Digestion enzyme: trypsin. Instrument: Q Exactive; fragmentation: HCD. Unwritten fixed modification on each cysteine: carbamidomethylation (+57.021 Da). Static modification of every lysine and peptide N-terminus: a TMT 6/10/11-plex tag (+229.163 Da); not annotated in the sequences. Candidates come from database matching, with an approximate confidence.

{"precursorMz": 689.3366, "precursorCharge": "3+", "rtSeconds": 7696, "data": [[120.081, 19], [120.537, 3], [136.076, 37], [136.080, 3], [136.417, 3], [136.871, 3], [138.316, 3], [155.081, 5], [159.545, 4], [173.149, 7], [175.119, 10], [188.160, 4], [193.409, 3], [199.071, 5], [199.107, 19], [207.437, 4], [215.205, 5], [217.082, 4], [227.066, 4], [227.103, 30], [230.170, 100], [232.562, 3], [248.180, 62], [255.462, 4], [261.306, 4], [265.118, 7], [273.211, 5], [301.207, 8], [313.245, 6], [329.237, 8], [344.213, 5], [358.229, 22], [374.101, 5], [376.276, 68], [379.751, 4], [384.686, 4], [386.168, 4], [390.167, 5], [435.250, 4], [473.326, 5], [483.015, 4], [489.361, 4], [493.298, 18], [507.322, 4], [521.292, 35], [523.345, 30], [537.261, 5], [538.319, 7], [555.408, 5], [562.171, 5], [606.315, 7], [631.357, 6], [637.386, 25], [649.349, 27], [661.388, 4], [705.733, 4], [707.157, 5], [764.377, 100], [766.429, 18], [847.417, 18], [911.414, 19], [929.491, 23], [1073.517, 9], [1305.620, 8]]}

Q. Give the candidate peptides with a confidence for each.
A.
1. AGYQDM[+15.9949]PEYENFK (confident, 99%)

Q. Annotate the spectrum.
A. imm F at 120.081, imm Y at 136.076, int PE-28 at 199.107, int PE at 227.103, whole tag at 230.170, a1 at 273.211, b1 at 301.207, b2 at 358.229, y1 at 376.276, int PEY at 390.167, a3 at 493.298, b3 at 521.292, y2 at 523.345, y3 at 637.386, b4 at 649.349, b5 at 764.377, y4 at 766.429, b6-64 at 847.417, b6 at 911.414, y5 at 929.491

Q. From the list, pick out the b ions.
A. b1, b2, b3, b4, b5 and b6.

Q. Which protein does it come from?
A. Protein transport protein Sec23B (SEC23B, Q15437), residues 672 to 684.

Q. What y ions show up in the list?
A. y1, y2, y3, y4 and y5.